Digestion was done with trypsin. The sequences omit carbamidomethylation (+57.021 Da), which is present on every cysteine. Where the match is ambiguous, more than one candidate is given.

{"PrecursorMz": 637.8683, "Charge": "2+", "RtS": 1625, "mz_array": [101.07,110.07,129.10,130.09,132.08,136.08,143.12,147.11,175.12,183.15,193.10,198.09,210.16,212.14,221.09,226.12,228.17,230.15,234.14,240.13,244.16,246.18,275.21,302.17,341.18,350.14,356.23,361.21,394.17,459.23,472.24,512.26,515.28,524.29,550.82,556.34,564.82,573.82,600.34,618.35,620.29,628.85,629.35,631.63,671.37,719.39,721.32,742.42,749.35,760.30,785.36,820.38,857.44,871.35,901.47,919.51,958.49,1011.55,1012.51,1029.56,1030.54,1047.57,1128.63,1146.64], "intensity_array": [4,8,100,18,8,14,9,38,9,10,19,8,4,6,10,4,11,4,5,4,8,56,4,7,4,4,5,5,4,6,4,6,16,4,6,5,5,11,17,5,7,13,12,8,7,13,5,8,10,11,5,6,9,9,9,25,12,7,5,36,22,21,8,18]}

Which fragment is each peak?
m/z 147.11: y1
m/z 246.18: y2
m/z 361.21: y3
m/z 618.35: y5
m/z 719.39: y6
m/z 919.51: y8
m/z 1047.57: y9
m/z 524.29: y9++
m/z 1146.64: y10
m/z 573.82: y10++
m/z 228.17: b2
m/z 356.23: b3
m/z 556.34: b5
m/z 1029.56: b9
m/z 515.28: b9++
m/z 1128.63: b10
m/z 564.82: b10++
m/z 129.10: y1-H2O
m/z 130.09: y1-NH3
m/z 472.24: y4-H2O
m/z 600.34: y5-H2O
m/z 1030.54: y9-NH3
m/z 210.16: b2-H2O
m/z 1011.55: b9-H2O
m/z 212.14: internal TK-H2O
m/z 230.15: internal TK
m/z 302.17: internal SLT
m/z 101.07: imm Q

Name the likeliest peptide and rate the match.
KVQSLTKEDVK (almost certain, 99%)

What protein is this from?
Excitatory amino acid transporter 1 (Slc1a3, P56564), residues 32 to 42.

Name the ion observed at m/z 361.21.
m/z 361.21 is due to y3, that is, the last 3 residues (DVK), charge 1+.

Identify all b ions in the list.
b2, b3, b5, b9 and b10.

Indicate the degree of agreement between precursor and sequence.
Since the calculated m/z is 637.8694, the error works out to -1.7 ppm.